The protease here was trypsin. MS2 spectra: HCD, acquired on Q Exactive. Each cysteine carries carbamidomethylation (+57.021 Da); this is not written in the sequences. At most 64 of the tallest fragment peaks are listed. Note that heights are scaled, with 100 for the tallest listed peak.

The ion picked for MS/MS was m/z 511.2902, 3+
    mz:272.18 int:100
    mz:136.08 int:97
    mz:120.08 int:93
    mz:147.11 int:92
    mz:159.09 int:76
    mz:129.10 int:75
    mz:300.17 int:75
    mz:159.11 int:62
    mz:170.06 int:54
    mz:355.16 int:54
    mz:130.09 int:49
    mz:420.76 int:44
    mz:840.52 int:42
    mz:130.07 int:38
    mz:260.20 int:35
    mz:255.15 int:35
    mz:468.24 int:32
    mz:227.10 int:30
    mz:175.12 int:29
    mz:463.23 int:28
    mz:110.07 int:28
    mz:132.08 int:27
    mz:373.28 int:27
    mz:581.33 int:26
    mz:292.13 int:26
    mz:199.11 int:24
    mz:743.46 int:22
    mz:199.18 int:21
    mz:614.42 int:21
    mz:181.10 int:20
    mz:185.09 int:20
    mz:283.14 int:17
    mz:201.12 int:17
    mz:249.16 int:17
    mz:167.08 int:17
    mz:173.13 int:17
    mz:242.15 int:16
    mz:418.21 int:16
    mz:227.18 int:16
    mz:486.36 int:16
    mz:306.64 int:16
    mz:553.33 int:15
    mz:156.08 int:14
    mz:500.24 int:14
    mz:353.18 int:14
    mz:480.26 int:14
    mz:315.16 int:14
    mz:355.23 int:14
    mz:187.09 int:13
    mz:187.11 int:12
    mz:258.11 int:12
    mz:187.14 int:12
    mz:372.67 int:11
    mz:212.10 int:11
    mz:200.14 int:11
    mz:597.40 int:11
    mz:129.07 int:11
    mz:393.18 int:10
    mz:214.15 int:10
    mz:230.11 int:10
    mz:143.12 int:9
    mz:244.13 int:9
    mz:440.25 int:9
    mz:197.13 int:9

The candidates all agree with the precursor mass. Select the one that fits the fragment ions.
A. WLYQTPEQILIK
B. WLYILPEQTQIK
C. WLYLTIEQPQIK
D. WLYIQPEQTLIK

A; WLYQTPEQILIK. Matched b and y ions by option: 11 for A, 4 for B, 4 for C and 6 for D.

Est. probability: 99%
Peak labels: {"y(1)-H2O": 129.10, "y(1)-NH3": 130.09, "Y immonium": 136.08, "y(1)": 147.11, "W immonium": 159.09, "int(TP-H2O)": 181.10, "y(3)++": 187.14, "int(TP)": 199.11, "int(IL-CO)": 199.18, "int(QT-H2O)": 212.10, "int(QI-CO)": 214.15, "int(PE)": 227.10, "int(IL)": 227.18, "int(QT)": 230.11, "int(QI)": 242.15, "int(EQ)": 258.11, "y(2)": 260.20, "a(2)": 272.18, "int(YQ)": 292.13, "b(2)": 300.17, "int(PEQ)": 355.16, "int(QIL)": 355.23, "y(3)": 373.28, "int(YQT)": 393.18, "y(7)++": 420.76, "b(3)": 463.23, "int(PEQI)": 468.24, "y(4)": 486.36, "int(PEQIL)": 581.33, "y(5)-NH3": 597.40, "y(5)": 614.42, "y(6)": 743.46, "y(7)": 840.52}